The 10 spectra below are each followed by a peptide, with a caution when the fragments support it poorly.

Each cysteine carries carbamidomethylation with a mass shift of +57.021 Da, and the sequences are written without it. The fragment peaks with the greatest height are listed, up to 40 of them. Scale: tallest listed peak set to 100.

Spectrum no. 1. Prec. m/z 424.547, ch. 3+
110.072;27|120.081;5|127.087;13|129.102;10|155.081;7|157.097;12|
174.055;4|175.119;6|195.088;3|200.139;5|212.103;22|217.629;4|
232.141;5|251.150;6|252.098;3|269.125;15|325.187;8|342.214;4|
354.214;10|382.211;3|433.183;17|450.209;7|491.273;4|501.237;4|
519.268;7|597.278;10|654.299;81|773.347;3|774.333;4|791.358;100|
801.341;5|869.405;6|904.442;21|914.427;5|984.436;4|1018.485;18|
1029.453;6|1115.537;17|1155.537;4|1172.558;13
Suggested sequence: unknown

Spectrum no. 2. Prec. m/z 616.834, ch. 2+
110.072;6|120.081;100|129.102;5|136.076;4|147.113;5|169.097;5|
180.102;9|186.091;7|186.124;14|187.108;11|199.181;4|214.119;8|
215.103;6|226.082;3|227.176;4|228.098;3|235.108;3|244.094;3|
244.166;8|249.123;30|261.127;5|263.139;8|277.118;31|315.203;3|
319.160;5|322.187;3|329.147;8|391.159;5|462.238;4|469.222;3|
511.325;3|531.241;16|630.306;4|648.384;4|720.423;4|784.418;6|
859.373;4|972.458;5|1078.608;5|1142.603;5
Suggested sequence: no reliable match

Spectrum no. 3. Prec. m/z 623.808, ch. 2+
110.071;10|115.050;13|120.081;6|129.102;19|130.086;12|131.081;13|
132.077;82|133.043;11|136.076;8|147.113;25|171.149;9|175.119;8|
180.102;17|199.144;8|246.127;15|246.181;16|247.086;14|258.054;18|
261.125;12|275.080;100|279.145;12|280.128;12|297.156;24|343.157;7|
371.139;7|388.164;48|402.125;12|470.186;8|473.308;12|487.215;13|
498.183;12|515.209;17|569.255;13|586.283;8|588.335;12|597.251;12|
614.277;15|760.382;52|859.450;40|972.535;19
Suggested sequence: NCLVGDDNIVK
Est. probability: 95%
Not ruled out: n/a
Modified residues: only the fixed ones
Bond coverage: 7 of 10
Stretches of unproven order: N1-C2, G5-D6, N8-I9
Fragment matches:
110.071;10 "none"|115.050;13 "none"|120.081;6 "none"|129.102;19 "y1-H2O"|130.086;12 "y1-NH3"|131.081;13 "none"|
132.077;82 "none"|133.043;11 "immonium C(cam)"|136.076;8 "none"|147.113;25 "y1"|171.149;9 "none"|175.119;8 "none"|
180.102;17 "none"|199.144;8 "none"|246.127;15 "none"|246.181;16 "y2"|247.086;14 "a2"|258.054;18 "b2-NH3"|
261.125;12 "none"|275.080;100 "b2"|279.145;12 "none"|280.128;12 "none"|297.156;24 "none"|343.157;7 "none"|
371.139;7 "b3-NH3"|388.164;48 "b3"|402.125;12 "int. GDDN"|470.186;8 "none"|473.308;12 "y4"|487.215;13 "none"|
498.183;12 "none"|515.209;17 "none"|569.255;13 "none"|586.283;8 "none"|588.335;12 "y5"|597.251;12 "none"|
614.277;15 "none"|760.382;52 "y7"|859.450;40 "y8"|972.535;19 "y9"

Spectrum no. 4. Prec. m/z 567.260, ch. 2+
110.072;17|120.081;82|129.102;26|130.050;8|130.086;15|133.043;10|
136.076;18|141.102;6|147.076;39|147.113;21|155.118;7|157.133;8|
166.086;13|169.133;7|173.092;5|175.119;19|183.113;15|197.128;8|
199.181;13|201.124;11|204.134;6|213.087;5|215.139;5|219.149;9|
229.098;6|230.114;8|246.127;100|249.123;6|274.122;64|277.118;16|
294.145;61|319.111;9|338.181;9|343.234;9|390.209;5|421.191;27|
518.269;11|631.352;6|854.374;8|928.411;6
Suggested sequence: unassigned

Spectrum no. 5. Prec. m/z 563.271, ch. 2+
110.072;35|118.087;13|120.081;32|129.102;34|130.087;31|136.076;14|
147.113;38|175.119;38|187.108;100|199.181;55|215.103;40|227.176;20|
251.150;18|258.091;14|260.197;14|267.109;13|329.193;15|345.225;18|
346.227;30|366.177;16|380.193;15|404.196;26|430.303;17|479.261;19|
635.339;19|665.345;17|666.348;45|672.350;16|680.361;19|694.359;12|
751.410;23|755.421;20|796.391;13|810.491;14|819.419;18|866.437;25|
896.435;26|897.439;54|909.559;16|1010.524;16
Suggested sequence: GAMDASAFISR
Est. probability: 80%
Not ruled out: n/a
Fragment matches:
110.072;35 "none"|118.087;13 "none"|120.081;32 "immonium F"|129.102;34 "none"|130.087;31 "none"|136.076;14 "none"|
147.113;38 "none"|175.119;38 "y1"|187.108;100 "none"|199.181;55 "none"|215.103;40 "none"|227.176;20 "none"|
251.150;18 "none"|258.091;14 "none"|260.197;14 "none"|267.109;13 "none"|329.193;15 "none"|345.225;18 "none"|
346.227;30 "none"|366.177;16 "none"|380.193;15 "none"|404.196;26 "none"|430.303;17 "none"|479.261;19 "none"|
635.339;19 "none"|665.345;17 "none"|666.348;45 "none"|672.350;16 "none"|680.361;19 "y6"|694.359;12 "none"|
751.410;23 "y7"|755.421;20 "none"|796.391;13 "none"|810.491;14 "none"|819.419;18 "none"|866.437;25 "y8"|
896.435;26 "none"|897.439;54 "none"|909.559;16 "none"|1010.524;16 "none"

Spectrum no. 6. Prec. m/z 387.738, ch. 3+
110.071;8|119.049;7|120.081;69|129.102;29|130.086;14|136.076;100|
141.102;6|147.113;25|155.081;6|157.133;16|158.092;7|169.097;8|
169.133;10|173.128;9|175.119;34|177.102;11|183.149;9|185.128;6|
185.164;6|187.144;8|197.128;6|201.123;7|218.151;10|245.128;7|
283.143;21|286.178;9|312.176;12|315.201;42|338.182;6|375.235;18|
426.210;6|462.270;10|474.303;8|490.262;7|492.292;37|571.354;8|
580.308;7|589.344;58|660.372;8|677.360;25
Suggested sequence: not identified

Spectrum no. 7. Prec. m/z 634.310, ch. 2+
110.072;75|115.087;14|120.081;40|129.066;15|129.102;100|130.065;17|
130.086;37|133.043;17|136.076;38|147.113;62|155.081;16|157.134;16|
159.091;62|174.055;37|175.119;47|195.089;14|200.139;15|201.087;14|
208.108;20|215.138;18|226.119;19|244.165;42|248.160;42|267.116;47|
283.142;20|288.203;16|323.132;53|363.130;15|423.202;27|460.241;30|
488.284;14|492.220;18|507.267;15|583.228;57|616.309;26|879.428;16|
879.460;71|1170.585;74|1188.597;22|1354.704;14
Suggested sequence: no confident match

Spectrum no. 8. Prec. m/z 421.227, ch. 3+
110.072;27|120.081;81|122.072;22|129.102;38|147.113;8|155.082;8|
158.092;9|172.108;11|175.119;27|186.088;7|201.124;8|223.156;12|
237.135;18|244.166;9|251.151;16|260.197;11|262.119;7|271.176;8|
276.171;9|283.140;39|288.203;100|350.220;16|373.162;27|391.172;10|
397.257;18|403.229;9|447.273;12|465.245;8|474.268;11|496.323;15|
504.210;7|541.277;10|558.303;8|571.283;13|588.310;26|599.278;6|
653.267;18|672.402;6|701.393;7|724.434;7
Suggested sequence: unassigned

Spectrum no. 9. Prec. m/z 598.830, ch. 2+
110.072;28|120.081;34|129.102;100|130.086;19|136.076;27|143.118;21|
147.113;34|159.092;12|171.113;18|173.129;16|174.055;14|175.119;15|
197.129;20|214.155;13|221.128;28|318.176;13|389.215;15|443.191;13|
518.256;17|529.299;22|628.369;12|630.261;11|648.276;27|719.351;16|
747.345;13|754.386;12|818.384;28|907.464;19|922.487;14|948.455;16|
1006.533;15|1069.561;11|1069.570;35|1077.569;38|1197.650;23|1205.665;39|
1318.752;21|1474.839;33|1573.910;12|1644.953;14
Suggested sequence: none found

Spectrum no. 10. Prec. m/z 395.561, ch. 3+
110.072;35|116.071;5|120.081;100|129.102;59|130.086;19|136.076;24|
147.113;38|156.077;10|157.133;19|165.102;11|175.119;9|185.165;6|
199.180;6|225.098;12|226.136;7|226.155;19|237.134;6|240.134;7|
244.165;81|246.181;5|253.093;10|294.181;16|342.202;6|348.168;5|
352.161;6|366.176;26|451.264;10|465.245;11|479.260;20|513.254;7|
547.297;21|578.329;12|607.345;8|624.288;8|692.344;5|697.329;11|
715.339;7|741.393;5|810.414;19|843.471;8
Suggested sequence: LHDLEALVFK
Est. probability: 70%
Not ruled out: n/a
Fragment matches:
110.072;35 "immonium H"|116.071;5 "none"|120.081;100 "immonium F"|129.102;59 "y1-H2O"|130.086;19 "y1-NH3"|136.076;24 "none"|
147.113;38 "y1"|156.077;10 "none"|157.133;19 "none"|165.102;11 "none"|175.119;9 "none"|185.165;6 "none"|
199.180;6 "none"|225.098;12 "none"|226.136;7 "none"|226.155;19 "none"|237.134;6 "none"|240.134;7 "b4^2"|
244.165;81 "none"|246.181;5 "none"|253.093;10 "none"|294.181;16 "y2"|342.202;6 "none"|348.168;5 "b3-H2O"|
352.161;6 "none"|366.176;26 "b3"|451.264;10 "a4"|465.245;11 "none"|479.260;20 "b4"|513.254;7 "none"|
547.297;21 "none"|578.329;12 "none"|607.345;8 "none"|624.288;8 "none"|692.344;5 "none"|697.329;11 "none"|
715.339;7 "none"|741.393;5 "none"|810.414;19 "none"|843.471;8 "none"

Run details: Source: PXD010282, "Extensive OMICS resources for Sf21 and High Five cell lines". The study covers Spodoptera frugiperda and Trichoplusia ni. For digestion, trypsin was used. These are deconvoluted peaks, so an ion of higher charge, the precursor included, can appear at its 1+ m/z.